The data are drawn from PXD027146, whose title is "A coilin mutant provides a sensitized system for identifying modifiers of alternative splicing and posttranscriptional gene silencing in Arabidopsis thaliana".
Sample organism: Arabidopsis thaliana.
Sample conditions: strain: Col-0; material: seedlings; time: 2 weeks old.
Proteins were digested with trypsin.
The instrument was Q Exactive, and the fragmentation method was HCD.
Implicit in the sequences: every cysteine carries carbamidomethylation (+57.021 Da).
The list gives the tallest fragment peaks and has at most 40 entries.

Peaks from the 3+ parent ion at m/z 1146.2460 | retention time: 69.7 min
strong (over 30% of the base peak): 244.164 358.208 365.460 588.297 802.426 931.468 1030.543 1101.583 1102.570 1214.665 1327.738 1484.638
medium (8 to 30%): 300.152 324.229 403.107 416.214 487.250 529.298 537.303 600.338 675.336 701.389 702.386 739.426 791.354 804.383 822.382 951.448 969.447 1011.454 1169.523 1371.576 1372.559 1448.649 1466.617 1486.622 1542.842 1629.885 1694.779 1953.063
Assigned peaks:
  244.164 y2
  358.208 y3
  487.250 y4
  588.297 y5
  701.389 y6
  802.426 y7
  931.468 y8
  1030.543 y9
  1101.583 y10
  1214.665 y11
  1327.738 y12
  1542.842 y15
  1629.885 y16
  1953.063 y19
  822.382 b7
  969.447 b8
  1371.576 b12
  1484.638 b13
  1694.779 b15
  675.336 b6-H2O
  804.383 b7-H2O
  951.448 b8-H2O
  1466.617 b13-H2O
  324.229 internal IPI
  403.107 internal N[Deamidated]GDD
Top candidate: ELLSSYEFN[Deamidated]GDDIPIISGSALLAVETLTENPK
Conf.: 0.90
Close rivals: -
PTMs: deamidation on N9 | Chemical formula: C153H242N34O55 | Theoretical neutral mass: 3435.7185 Da | Precursor error: -0.7 ppm | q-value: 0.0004 | Measured neutral mass: 3435.716 Da